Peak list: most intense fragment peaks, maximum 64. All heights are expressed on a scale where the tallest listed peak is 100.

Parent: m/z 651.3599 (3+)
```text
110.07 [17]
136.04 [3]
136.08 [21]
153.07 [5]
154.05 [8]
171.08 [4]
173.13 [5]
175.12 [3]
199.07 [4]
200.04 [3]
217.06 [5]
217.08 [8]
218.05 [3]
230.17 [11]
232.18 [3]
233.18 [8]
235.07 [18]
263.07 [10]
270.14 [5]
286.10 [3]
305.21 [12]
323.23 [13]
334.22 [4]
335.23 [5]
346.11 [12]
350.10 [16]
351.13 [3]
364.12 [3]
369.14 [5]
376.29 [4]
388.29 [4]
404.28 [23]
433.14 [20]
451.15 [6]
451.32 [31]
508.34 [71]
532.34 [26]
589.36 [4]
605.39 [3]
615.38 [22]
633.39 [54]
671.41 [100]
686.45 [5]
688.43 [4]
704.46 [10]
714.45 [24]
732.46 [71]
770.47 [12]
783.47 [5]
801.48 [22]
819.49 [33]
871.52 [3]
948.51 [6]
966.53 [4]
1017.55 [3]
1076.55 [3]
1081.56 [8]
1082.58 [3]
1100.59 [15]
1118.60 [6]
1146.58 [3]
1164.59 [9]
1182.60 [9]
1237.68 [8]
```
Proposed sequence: [TMTpro]-VQTVSM[Oxidation]DTVYGK[TMTpro]
Reliability: high, 99%
Modified residues: a TMTpro tag on the N-terminus, oxidation on M6 and a TMTpro tag on K12; Elemental formula: C73[13C]14H144N16[15N]4O27S; Monoisotopic mass: 1951.0582 Da; Explained intensity: 78%; Bond coverage: 11 of 11; Protein match: Apolipoprotein B-100 (APOB, A0A9F3QUS3); Position in protein: 153-164; Taxon: Python bivittatus
Identified fragments:
| m/z | ion |
|---|---|
| 136.08 | Y immonium |
| 199.07 | DT-H2O internal |
| 217.06 | SM[Oxidation]-H2O internal |
| 217.08 | DT internal |
| 235.07 | SM[Oxidation] internal |
| 263.07 | M[Oxidation]D internal |
| 305.21 | whole tag |
| 346.11 | M[Oxidation]DT-H2O internal |
| 350.10 | SM[Oxidation]D internal |
| 364.12 | M[Oxidation]DT internal |
| 376.29 | a1+ |
| 404.28 | b1+ |
| 451.15 | SM[Oxidation]DT internal |
| 451.32 | y1+ |
| 508.34 | y2+ |
| 532.34 | b2+ |
| 605.39 | a3+ |
| 615.38 | b3-H2O+ |
| 633.39 | b3+ |
| 671.41 | y3+ |
| 704.46 | a4+ |
| 714.45 | b4-H2O+ |
| 732.46 | b4+ |
| 770.47 | y4+ |
| 801.48 | b5-H2O+ |
| 819.49 | b5+ |
| 871.52 | y5+ |
| 948.51 | b6-H2O+ |
| 966.53 | b6+ |
| 1017.55 | b7-CH4SO+ |
| 1081.56 | b7+ |
| 1118.60 | b8-CH4SO+ |
| 1164.59 | b8-H2O+ |
| 1182.60 | b8+ |

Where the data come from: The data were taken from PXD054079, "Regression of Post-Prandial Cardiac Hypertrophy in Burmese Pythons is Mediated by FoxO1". The biological material was derived from Python bivittatus. Proteolytic enzyme: trypsin. Mass spectrometer: Q Exactive HF-X. Multiply charged fragments may be listed at their singly charged m/z, since the data were charge-deconvoluted.